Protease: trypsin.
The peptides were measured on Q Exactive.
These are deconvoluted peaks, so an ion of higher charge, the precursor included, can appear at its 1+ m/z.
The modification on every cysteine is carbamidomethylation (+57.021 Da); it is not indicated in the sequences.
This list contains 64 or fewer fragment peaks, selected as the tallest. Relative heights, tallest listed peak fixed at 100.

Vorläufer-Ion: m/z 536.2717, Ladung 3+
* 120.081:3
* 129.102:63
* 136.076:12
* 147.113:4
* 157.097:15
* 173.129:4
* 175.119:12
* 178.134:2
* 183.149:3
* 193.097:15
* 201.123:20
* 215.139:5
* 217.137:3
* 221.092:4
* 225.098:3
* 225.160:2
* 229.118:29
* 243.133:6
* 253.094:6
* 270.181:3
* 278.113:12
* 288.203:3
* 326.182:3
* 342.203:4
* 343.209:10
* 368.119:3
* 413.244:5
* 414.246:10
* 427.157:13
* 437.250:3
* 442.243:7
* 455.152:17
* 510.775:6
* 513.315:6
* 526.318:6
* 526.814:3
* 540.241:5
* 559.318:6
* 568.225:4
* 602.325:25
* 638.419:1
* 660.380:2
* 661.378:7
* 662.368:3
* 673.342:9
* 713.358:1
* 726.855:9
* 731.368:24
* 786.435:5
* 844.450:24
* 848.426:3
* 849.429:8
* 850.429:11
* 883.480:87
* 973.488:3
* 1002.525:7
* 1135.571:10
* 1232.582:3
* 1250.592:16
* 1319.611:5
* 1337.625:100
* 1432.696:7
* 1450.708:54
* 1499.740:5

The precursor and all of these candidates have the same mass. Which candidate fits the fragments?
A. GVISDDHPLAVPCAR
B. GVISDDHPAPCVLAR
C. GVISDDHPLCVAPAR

C

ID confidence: 99%
Explained peaks:
175.119  y1
343.209  y3
414.246  y4
513.315  y5
673.342  y6
786.435  y7
883.480  y8
442.243  y8²⁺
510.775  y9²⁺
1135.571  y10
1250.592  y11
1337.625  y12
1450.708  y13
157.097  b2
270.181  b3
1432.696  b14
326.182  y3-NH3
1232.582  y11-H2O
1319.611  y12-H2O
129.102  a2
173.129  int IS-CO
201.123  int IS
225.098  int DH-CO
253.094  int DH
368.119  int DDH
455.152  int SDDH